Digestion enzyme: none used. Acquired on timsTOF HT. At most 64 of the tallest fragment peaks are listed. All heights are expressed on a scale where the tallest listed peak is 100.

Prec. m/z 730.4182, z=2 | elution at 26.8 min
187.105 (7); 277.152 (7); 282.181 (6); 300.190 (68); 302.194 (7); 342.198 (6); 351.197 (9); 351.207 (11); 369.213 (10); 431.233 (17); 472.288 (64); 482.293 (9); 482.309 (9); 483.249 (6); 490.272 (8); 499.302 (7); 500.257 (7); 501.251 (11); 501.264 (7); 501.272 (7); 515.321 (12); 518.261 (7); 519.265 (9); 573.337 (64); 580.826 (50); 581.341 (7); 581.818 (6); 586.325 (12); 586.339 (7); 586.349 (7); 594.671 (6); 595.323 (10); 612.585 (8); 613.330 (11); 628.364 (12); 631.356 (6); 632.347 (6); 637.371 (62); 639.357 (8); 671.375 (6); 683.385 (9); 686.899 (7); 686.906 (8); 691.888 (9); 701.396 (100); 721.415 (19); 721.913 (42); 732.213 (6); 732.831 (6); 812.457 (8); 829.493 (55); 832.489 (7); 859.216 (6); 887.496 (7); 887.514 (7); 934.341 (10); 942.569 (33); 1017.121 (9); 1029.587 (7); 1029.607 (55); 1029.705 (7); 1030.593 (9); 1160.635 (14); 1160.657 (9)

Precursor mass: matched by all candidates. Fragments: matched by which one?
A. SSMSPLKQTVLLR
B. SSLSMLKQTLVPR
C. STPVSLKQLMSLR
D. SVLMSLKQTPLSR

Selected: D, SVLMSLKQTPLSR. The b and y ions that match come to 1 for A, 1 for B, 1 for C and 17 for D.

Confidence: confident
Matched peaks: y4 472.288, y5 573.337, y6 701.396, y6++ 351.197, y7 829.493, y8 942.569, y9 1029.607, y10 1160.635, y10++ 580.826, y11++ 637.371, y12++ 686.906, b2 187.105, b3 300.190, b4 431.233, b5 518.261, b6 631.356, b8 887.496, y6-H2O 683.385, y6-H2O++ 342.198, y7-NH3 812.457, y11-H2O++ 628.364, b3-H2O 282.181, b5-H2O 500.257, b6-H2O 613.330, a5 490.272, precursor-H2O++ 721.415, precursor-NH3++ 721.913